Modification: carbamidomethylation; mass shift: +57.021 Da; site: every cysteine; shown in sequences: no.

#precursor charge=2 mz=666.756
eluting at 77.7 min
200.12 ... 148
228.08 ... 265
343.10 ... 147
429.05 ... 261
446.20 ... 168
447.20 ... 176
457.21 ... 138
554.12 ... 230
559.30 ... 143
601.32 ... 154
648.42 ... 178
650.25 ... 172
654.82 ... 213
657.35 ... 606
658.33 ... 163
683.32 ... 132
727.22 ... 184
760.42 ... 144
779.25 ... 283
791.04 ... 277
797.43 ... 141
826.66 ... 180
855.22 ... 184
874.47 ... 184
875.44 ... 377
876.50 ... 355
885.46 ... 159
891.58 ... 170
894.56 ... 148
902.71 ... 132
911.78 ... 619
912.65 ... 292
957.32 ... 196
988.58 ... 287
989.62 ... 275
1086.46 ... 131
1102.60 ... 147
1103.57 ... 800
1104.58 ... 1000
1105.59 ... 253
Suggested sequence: FDINCEPFCM 90%
Modifications: only the fixed ones
Formula: C57H81N13O18S3
Calculated monoisotopic mass: 1331.4985 Da
Backbone bonds with an ion: 4 of 9
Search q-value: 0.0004
Order not shown by the fragments: F1-I3, N4-C5, F8-M10
Annotated peaks: y3 457.21, y4 554.12, y5 683.32, y7 957.32, b5 650.25, b6 779.25, parent-H2O 2+ 657.35

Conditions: Digestion of the proteins employed trypsin. Tandem mass spectra were obtained by CID. Fragment masses are of low resolution, good to about 0.5 m/z.